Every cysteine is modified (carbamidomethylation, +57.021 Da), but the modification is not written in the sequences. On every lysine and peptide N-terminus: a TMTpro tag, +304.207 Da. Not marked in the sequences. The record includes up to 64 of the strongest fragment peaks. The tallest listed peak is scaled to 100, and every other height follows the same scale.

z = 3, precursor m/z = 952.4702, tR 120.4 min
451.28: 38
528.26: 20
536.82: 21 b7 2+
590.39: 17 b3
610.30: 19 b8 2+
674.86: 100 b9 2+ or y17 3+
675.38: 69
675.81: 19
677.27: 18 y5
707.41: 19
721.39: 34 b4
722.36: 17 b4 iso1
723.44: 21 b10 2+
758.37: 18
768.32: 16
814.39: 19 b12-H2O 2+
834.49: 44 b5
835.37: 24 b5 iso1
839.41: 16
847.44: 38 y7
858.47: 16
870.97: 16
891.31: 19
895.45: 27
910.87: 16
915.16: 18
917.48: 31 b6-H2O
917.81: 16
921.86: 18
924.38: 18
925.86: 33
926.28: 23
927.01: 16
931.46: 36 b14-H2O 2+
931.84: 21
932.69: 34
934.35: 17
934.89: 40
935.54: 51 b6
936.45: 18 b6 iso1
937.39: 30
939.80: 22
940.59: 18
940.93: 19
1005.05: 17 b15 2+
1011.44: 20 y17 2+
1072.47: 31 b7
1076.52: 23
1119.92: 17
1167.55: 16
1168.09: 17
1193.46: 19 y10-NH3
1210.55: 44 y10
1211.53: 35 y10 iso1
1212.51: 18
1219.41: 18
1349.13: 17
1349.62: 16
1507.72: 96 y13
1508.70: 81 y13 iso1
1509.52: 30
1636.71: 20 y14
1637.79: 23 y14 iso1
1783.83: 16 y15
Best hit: GDIMITHFEPSISFEGLCNEVR
Chance of being right: 0.99
Matched intensity: 52%; Taxon: Homo sapiens; Precursor neutral mass: 2854.389 Da

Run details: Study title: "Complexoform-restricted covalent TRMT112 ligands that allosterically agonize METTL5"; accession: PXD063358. Taxon: Homo sapiens. Conditions of this sample: strain: Ramos; material: cells; extract: streptavidin enrichment of probe-labelled proteins (protein-directed ABPP); method: TMT multiplex, MS3, Orbitrap; multiplexed conditions: DMSO or competitors FWG-1A, FWG-1B, FWG-2A, FWG-2B (50 µM, 3 h) followed by alkyne probes FWG-3A, FWG-3B, FWG-4A, FWG-4B (10 µM, 1 h); fraction: 07. Cleavage enzyme: trypsin. Fragmentation technique: CID. Expect fragment mass errors of up to 0.5 m/z.